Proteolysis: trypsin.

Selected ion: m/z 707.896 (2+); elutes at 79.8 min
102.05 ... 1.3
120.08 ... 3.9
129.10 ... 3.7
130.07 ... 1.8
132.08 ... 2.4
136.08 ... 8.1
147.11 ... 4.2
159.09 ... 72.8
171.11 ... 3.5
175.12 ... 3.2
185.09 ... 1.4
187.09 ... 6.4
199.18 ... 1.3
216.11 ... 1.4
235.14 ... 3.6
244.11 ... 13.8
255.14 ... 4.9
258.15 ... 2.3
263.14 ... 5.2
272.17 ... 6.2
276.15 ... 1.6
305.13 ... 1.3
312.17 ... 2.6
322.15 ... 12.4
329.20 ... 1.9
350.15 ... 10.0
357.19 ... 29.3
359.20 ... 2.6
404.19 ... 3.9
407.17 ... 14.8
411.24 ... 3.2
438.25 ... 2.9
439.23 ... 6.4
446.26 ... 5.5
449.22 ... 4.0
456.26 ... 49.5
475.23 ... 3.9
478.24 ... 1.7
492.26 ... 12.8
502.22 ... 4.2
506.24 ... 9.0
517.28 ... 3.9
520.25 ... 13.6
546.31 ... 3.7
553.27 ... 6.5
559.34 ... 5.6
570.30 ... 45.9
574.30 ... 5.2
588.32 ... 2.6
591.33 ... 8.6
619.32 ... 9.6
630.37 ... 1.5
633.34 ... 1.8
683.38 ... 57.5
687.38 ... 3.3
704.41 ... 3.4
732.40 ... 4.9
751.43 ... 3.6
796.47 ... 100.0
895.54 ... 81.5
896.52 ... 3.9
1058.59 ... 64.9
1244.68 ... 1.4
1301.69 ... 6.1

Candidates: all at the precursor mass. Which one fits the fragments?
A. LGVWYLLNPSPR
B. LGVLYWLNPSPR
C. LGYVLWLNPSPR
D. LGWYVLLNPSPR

D
Matched b and y fragment ions: 12 for A, 10 for B, 10 for C and 16 for D.

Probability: 99%
Labelled peaks:
175.12 → y(1)
272.17 → y(2)
359.20 → y(3)
456.26 → y(4)
570.30 → y(5)
683.38 → y(6)
796.47 → y(7)
895.54 → y(8)
1058.59 → y(9)
1244.68 → y(10)
1301.69 → y(11)
171.11 → b(2)
357.19 → b(3)
520.25 → b(4)
619.32 → b(5)
732.40 → b(6)
255.14 → y(2)-NH3
438.25 → y(4)-H2O
439.23 → y(4)-NH3
553.27 → y(5)-NH3
329.20 → a(3)
492.26 → a(4)
591.33 → a(5)
704.41 → a(6)
185.09 → int. PS
216.11 → int. GW-CO
235.14 → int. YV-CO
244.11 → int. GW
263.14 → int. YV
322.15 → int. WY-CO
350.15 → int. WY
407.17 → int. GWY
449.22 → int. WYV
506.24 → int. GWYV
136.08 → imm. Y
159.09 → imm. W